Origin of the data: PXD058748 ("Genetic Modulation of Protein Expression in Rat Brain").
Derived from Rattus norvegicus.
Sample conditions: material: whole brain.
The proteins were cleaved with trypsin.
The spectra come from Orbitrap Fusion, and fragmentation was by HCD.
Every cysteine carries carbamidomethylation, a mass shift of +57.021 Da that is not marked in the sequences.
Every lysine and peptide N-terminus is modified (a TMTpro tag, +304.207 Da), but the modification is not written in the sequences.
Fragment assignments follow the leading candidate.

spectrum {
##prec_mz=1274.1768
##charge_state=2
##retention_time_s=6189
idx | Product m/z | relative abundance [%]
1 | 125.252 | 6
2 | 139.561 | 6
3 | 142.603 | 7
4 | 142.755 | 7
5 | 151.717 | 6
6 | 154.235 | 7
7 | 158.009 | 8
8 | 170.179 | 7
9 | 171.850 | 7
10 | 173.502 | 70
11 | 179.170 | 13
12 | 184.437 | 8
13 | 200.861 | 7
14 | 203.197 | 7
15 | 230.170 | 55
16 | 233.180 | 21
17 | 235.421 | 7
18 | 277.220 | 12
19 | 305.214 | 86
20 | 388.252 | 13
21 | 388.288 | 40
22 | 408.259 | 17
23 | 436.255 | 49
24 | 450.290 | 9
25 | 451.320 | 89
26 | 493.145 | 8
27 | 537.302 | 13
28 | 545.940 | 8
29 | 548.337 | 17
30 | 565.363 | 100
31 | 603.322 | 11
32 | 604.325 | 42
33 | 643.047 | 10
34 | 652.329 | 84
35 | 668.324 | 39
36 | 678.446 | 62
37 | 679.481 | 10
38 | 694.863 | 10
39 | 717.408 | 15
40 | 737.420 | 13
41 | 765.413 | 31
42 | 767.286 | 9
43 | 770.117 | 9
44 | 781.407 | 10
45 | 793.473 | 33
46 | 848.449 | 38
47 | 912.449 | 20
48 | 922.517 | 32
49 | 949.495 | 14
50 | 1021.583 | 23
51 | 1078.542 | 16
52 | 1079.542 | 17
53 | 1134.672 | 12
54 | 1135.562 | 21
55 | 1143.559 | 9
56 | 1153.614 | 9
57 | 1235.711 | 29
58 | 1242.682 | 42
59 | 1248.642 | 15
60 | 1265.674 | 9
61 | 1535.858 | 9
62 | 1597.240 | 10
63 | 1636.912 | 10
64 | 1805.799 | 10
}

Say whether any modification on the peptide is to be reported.
Yes. Present: oxidation on M5.

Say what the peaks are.
451.320	y1 +K
565.363	y2 +N
678.446	y3 +I
793.473	y4 +D
922.517	y5 +E
1021.583	y6 +V
1134.672	y7 +I
1235.711	y8 +T
436.255	b1 +M
537.302	b2 +T
652.329	b3 +D
765.413	b4 +I
912.449	b5 +M[Oxidation]
548.337	y2-NH3
848.449	b5-CH4SO
949.495	b6-CH4SO
1078.542	b7-CH4SO
1135.562	b8-CH4SO
1248.642	b9-CH4SO
408.259	a1
737.420	a4
1265.674	precursor-NH3²⁺
305.214	cleaved tag
1079.542	b7-CH4SO isotope

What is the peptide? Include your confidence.
MTDIM[Oxidation]TEGITIVEDINK
Confidence: very high
Runners-up: none found

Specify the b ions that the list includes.
b1, b2, b3, b4 and b5.

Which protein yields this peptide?
Syntaxin-binding protein 1 (Stxbp1, P61765), residues 47 to 63.